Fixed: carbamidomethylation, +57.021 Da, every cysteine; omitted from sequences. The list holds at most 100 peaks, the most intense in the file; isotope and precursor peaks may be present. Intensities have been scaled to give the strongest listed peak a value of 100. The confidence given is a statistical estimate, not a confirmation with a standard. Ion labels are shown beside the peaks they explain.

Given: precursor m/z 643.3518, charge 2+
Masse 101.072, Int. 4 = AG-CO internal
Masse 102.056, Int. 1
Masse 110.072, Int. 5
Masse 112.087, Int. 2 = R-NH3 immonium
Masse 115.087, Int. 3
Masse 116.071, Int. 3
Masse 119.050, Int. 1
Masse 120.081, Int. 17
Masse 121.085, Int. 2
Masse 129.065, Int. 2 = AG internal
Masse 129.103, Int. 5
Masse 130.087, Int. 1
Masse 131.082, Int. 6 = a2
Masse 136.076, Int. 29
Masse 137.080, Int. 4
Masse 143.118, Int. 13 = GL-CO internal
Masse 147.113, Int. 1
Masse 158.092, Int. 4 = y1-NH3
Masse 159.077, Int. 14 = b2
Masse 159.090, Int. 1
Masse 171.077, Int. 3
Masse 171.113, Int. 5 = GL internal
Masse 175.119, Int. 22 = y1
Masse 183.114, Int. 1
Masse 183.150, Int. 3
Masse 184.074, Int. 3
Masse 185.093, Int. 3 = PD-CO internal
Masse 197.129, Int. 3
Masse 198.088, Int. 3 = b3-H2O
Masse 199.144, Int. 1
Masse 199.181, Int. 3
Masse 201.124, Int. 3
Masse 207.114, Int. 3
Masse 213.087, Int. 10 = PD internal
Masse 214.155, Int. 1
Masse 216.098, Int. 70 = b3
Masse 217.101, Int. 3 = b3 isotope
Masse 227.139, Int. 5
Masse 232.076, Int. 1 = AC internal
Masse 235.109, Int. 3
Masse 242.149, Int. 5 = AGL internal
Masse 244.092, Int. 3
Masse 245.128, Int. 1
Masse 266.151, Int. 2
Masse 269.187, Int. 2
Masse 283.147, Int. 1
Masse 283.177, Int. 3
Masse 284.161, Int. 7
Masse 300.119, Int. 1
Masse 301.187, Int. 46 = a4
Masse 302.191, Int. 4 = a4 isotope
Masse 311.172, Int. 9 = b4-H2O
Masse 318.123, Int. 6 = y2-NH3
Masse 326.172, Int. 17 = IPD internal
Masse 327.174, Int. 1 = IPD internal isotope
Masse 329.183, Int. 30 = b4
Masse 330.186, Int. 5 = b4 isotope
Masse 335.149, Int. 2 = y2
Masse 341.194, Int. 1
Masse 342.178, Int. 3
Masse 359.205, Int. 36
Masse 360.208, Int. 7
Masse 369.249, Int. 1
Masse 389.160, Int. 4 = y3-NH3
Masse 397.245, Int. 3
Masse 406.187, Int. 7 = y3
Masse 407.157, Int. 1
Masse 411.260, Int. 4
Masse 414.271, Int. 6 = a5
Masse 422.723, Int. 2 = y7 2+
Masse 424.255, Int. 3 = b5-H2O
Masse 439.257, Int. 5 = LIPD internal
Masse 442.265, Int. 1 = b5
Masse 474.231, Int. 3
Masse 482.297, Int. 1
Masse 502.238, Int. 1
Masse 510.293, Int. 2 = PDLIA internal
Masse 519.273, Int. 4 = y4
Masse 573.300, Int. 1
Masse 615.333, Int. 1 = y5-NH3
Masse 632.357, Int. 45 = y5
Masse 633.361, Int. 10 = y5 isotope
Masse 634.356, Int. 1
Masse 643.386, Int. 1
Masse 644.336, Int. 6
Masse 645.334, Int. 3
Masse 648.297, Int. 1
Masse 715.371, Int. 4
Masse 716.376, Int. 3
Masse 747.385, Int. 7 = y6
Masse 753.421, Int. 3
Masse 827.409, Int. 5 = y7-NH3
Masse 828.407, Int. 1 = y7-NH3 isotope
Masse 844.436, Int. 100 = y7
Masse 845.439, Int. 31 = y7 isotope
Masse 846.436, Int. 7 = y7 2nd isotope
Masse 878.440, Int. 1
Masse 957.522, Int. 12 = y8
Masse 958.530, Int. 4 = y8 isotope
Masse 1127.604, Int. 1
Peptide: SAGLIPDLIACR (prob. 0.99)
PTMs: only the fixed ones | Elemental formula: C55H96N16O17S | Calculated monoisotopic mass: 1284.6860 Da | Matched intensity: 72% | Cleavages seen: 10 of 11 | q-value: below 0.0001 | From protein: CTP synthase (pyr-7, Q7RZV2) | Neutral mass: 1284.689 Da | Residues whose order the peaks leave open: S1-A2

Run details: Sampled organism(s): Neurospora crassa. Sample details: strain: FGSC 2489; genotype: wild type; medium: Vogel's salts, pre-grown on 2% sucrose; treatment: D-galacturonic acid + L-rhamnose; dose: 1 mM each; time: 2 minute. Proteins were subjected to digestion with trypsin. The mass spectrometer was Q Exactive.